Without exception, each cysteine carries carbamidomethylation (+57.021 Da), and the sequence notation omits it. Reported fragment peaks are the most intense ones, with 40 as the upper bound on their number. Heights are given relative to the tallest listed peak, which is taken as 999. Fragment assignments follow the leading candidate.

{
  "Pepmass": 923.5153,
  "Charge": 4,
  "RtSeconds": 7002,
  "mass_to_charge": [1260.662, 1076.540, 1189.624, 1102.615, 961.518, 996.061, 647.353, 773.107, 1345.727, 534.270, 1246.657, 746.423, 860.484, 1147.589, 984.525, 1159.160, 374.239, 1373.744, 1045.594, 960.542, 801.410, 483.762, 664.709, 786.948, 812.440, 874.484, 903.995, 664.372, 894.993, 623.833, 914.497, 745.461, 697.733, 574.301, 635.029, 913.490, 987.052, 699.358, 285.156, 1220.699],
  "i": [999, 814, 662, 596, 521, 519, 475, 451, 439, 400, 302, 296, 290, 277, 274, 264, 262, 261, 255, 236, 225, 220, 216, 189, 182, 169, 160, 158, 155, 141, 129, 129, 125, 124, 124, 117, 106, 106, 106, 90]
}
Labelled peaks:
285.16 internal-AVN
374.24 y4+
483.76 b9-H2O++
534.27 y5+
574.30 b10++
623.83 b11++
647.35 y6+
664.37 b18+++
664.71 b18+++ iso1
699.36 b6+
746.42 y7+
773.11 b21+++
786.95 b14++
812.44 b7+
860.48 b15++
874.48 y8+
894.99 b16-H2O++
904.00 b16++
913.49 b8+
914.50 b8+ iso1
960.54 b17++
961.52 y9+
984.53 b9+
987.05 b18-H2O++
996.06 b18++
1045.59 b19++
1076.54 y10+
1102.62 b20++
1147.59 b10+
1159.16 b21++
1189.62 y11+
1246.66 b11+
1260.66 y12+
1345.73 b12+
1373.74 y13+
Top hit: RAPSTWLTAYVVKVFSLAVNLIAIDSQVLCGAVK via the M+1 peak
Certainty: 0.90
Modifications: only the fixed ones; Elemental formula: C170H277N43O46S; Matched intensity: 94%; From protein: Complement C3 (C3, P01024); Neutral mass: 3690.032 Da (M+1 peak); Residues the ladder does not order: R1-W6, K13-V14, G31-K34

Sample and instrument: The specimen is from Homo sapiens. Recorded for this sample: material: lung tissue; clinical group: lung adenocarcinoma tumor; method: nanoLC-MS/MS, Q Exactive Plus, data-dependent, label-free. Protein digestion was performed with trypsin. These are HCD spectra.